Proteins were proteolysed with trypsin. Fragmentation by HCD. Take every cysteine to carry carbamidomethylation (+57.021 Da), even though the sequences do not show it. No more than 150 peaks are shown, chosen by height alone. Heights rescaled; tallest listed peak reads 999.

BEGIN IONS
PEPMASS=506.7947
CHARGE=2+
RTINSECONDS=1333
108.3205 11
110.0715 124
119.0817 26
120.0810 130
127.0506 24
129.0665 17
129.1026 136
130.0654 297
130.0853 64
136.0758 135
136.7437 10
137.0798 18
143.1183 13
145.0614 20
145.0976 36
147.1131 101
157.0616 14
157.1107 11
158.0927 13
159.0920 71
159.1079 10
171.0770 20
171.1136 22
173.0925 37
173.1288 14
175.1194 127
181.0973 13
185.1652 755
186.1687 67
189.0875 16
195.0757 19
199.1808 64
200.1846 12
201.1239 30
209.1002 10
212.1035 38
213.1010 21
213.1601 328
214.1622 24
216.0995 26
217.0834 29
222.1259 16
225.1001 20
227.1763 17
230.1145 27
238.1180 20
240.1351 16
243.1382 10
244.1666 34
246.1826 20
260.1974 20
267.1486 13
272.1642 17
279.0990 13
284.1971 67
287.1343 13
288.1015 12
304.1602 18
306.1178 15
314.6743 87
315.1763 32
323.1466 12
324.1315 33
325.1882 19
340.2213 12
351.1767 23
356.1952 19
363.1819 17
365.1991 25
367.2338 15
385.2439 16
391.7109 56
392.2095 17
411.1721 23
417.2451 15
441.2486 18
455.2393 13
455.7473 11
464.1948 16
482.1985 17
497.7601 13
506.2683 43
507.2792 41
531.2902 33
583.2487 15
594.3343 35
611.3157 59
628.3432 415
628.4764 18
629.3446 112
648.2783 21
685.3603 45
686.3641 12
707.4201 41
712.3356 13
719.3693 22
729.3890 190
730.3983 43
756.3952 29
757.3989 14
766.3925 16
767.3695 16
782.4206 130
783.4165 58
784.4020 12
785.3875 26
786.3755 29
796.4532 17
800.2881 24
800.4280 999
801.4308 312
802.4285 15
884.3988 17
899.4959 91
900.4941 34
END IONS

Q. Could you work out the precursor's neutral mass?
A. (m/z − 1.00728) × 2 = 1011.575 Da.

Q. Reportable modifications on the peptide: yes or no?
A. Modifications to report: none.

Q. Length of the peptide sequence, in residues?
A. It contains 9 residues.

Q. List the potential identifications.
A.
1. LVATPNIER | 99%

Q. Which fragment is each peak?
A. 143.1183 internal-VA-CO, 145.0976 internal-AT-CO, 158.0927 y1-NH3, 171.1136 internal-VA, 173.0925 internal-AT, 175.1194 y1, 185.1652 a2, 186.1687 a2 isotope, 212.1035 internal-PN, 213.1601 b2, 214.1622 b2 isotope, 284.1971 b3, 287.1343 y2-NH3, 304.1602 y2, 314.6743 y5²⁺, 315.1763 y5²⁺ isotope, 325.1882 internal-PNI, 356.1952 y6-H2O²⁺, 365.1991 y6²⁺, 367.2338 b4-H2O, 385.2439 b4, 391.7109 y7-H2O²⁺, 392.2095 y7-H2O²⁺ isotope, 417.2451 y3, 441.2486 y8-H2O²⁺, 531.2902 y4, 611.3157 y5-NH3, 628.3432 y5, 629.3446 y5 isotope, 729.3890 y6, 730.3983 y6 isotope, 782.4206 y7-H2O, 800.4280 y7, 801.4308 y7 isotope, 802.4285 y7 2nd isotope, 899.4959 y8, 900.4941 y8 isotope

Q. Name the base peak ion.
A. The ion y7 gives the peak at m/z 800.4280; it corresponds to the last 7 residues (ATPNIER), charge 1+.

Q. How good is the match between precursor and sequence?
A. With a calculated m/z of 506.7929, the error comes to +3.5 ppm.

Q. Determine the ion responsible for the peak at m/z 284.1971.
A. m/z 284.1971: b3, the first 3 residues (LVA), charge 1+.

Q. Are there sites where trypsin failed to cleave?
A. No.